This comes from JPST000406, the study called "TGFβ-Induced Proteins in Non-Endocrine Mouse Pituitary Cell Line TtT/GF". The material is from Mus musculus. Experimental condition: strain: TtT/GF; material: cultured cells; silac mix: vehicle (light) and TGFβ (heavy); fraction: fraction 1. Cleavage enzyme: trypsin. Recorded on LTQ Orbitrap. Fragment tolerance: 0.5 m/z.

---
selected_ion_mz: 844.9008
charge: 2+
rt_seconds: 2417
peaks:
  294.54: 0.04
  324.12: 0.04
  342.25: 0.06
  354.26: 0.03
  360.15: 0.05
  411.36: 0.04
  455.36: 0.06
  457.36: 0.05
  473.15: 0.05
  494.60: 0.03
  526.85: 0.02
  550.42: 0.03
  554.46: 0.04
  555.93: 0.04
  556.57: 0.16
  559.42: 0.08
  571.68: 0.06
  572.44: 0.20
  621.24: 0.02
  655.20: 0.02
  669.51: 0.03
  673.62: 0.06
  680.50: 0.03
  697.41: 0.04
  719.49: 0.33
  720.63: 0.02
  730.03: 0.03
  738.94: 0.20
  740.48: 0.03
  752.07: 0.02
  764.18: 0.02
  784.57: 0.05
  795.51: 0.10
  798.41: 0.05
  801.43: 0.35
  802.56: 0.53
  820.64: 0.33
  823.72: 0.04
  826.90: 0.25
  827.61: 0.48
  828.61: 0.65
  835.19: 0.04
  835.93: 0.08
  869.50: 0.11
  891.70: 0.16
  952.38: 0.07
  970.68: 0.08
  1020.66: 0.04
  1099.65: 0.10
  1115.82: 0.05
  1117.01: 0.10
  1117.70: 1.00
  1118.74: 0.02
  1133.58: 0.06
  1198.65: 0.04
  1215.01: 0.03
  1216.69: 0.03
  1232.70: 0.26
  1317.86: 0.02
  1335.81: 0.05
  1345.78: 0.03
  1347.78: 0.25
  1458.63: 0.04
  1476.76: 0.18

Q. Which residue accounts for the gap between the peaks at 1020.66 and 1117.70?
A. The difference is 97.04, which corresponds to proline (P), residue mass 97.05.

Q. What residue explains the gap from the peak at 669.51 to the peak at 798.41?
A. The step is 128.90; glutamate (E) has residue mass 129.04 and matches it.

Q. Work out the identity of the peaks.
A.
b3: 342.25
y4: 354.26
y5: 455.36
b4: 457.36
b5-H2O: 554.46
y6: 556.57
y11^2+: 559.42
b5: 572.44
b6: 669.51
y7: 719.49
y7 isotope: 720.63
y14^2+: 738.94
y15^2+: 795.51
b7: 798.41
y8-H2O: 802.56
y8: 820.64
b8: 869.50
y9: 891.70
b9: 970.68
y10: 1020.66
y11-H2O: 1099.65
y11: 1117.70
y11 isotope: 1118.74
b10: 1133.58
b11-H2O: 1216.69
y12: 1232.70
b12-H2O: 1317.86
b12: 1335.81
y13: 1347.78
y14: 1476.76

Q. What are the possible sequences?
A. VLEDDPEATYTTSGGK[+6.0201], secure

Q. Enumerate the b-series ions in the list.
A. b3, b4, b5, b6, b7, b8, b9, b10 and b12.

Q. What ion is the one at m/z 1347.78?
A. m/z 1347.78 is assigned as y13, that is, the last 13 residues (DDPEATYTTSGGK), charge 1+.